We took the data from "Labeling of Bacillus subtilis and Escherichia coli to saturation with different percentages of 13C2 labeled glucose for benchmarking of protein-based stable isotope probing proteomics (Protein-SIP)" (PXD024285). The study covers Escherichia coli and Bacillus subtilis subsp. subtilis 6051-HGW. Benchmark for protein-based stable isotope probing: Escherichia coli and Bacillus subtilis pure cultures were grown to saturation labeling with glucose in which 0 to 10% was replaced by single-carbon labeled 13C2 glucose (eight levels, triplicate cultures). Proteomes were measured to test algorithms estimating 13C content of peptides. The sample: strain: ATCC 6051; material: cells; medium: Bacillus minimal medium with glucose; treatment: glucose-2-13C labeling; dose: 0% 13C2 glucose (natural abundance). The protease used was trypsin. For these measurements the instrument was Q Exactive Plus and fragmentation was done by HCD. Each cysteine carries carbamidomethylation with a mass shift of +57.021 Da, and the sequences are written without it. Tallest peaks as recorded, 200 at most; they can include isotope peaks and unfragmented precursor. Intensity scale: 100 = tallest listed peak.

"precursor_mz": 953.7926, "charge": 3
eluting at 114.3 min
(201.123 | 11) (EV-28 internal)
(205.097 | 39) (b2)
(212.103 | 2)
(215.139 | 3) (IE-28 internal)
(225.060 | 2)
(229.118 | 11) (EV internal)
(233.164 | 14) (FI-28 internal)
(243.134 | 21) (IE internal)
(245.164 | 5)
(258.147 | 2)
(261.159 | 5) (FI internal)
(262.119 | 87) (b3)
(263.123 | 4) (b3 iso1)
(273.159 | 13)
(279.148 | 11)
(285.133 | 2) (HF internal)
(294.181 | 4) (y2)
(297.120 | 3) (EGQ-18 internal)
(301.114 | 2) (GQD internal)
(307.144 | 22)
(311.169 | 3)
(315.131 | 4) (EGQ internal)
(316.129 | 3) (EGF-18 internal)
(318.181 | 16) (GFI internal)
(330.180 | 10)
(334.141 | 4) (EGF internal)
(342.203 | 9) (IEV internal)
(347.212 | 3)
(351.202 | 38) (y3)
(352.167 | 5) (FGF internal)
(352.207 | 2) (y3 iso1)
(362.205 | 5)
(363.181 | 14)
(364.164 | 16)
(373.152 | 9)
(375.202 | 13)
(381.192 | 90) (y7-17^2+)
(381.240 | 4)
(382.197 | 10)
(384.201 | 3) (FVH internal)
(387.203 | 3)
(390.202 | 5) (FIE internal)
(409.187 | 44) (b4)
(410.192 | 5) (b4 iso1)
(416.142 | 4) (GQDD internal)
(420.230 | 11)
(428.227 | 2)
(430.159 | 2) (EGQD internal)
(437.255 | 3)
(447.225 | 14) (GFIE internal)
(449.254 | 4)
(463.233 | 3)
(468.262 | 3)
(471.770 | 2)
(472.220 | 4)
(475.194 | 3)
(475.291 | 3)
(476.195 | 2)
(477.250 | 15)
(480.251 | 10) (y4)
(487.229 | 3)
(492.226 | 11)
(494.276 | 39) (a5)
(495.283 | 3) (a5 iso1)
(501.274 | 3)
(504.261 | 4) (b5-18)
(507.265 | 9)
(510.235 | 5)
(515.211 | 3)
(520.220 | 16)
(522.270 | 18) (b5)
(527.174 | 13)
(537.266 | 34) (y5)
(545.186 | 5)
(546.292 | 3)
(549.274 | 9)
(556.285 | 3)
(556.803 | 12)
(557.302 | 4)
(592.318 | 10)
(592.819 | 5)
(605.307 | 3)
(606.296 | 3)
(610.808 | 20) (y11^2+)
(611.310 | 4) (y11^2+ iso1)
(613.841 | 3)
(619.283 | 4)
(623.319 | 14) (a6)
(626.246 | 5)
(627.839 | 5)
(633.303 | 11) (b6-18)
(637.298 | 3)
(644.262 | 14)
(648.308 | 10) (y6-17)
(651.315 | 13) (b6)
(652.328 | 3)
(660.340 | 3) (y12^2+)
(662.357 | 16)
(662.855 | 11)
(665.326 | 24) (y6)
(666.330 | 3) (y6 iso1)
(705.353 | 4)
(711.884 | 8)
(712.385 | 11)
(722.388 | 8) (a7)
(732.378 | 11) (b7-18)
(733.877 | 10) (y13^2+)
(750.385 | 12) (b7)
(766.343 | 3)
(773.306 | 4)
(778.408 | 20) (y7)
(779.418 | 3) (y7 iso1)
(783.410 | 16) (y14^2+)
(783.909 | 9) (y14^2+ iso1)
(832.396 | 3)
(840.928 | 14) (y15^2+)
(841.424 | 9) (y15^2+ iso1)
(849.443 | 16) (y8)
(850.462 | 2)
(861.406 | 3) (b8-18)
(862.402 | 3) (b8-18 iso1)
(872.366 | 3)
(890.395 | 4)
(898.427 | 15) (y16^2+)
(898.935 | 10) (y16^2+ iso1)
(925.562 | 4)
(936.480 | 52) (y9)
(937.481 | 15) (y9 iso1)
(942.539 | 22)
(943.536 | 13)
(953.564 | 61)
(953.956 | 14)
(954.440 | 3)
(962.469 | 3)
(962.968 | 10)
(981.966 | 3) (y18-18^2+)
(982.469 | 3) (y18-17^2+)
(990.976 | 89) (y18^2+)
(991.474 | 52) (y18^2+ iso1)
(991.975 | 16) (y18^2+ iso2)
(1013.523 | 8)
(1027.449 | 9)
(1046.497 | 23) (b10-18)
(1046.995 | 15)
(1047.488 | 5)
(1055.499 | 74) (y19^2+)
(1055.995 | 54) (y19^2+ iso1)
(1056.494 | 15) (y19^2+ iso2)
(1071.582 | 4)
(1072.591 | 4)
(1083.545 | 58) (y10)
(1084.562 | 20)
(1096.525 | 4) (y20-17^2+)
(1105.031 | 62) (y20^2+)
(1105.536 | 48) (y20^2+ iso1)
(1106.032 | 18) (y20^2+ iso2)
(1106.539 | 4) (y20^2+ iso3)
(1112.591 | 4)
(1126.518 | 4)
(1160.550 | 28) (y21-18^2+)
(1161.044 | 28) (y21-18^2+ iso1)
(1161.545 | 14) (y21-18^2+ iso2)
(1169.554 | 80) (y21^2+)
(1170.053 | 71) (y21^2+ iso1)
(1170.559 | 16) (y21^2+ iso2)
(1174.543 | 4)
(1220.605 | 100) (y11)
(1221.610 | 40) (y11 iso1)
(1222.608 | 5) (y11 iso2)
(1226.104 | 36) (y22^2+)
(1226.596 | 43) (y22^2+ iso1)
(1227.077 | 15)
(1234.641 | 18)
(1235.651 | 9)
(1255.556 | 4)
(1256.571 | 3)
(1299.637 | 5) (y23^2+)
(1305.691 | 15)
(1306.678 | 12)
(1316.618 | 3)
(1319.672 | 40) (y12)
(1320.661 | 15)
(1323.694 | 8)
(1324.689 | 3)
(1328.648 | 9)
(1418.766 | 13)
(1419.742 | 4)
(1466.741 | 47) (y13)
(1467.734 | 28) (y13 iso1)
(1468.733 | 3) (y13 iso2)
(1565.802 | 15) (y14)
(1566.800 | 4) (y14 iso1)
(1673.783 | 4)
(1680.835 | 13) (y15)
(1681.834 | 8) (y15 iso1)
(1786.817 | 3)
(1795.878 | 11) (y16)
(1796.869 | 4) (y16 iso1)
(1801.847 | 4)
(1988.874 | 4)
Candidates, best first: {"GFGFIEVEGQDDVFVHFSAIQGEGFK": "99%"}
Modifications: none
Elemental formula: C133H187N31O40
Calculated mass: 2858.3552 Da
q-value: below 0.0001
Protein match: Cold shock protein CspB (cspB, P32081)
Protein positions: 14-39
Protein's organism: Bacillus subtilis
Neutral mass: 2858.356 Da
Order taken from the database: G1-F2, G9-Q10, F25-K26